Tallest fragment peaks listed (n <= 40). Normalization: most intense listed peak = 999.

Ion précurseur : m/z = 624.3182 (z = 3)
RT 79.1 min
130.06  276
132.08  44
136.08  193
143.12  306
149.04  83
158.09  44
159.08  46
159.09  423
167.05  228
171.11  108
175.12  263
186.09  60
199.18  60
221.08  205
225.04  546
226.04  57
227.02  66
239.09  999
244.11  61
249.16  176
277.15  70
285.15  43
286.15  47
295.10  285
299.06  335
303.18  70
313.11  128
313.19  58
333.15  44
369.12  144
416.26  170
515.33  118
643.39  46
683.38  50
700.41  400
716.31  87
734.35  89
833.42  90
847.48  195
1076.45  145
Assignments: [(136.08, "imm(Y)"), (158.09, "y1-NH3"), (159.09, "imm(W)"), (175.12, "y1"), (249.16, "a2"), (277.15, "b2"), (285.15, "internal GQV"), (286.15, "y2-NH3"), (303.18, "y2"), (333.15, "internal FGQ"), (416.26, "y3"), (515.33, "y4"), (643.39, "y5"), (683.38, "y6-NH3"), (700.41, "y6"), (847.48, "y7")]
Putative IDs:
#1 LYASQTSSWFGQVIQR (prob. 0.99)
Modified residues: none
Share of listed intensity explained: 34%
Bonds covered: 8 of 15
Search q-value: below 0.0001
Protein: Exo-alpha-sialidase (NITMOv2_0447, A0A0K2G7E8)
Measured neutral mass: 1869.933 Da
Residues the ladder does not order: L1-Y2, A3-W9

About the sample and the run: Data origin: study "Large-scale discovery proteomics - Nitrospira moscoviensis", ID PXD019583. The sample comes from Nitrospira moscoviensis. Conditions of this sample: run type: fraction series; strain: M-1; genome: NZ_CP011801.1; material: cells; medium: NOB mineral salts medium with nitrite; setting: membrane bioreactor, steady state; extract: soluble protein fraction, high pH reversed-phase fractionated; fraction: high pH fraction 8. The peptides come from proteins digested with trypsin. Instrument | Q Exactive.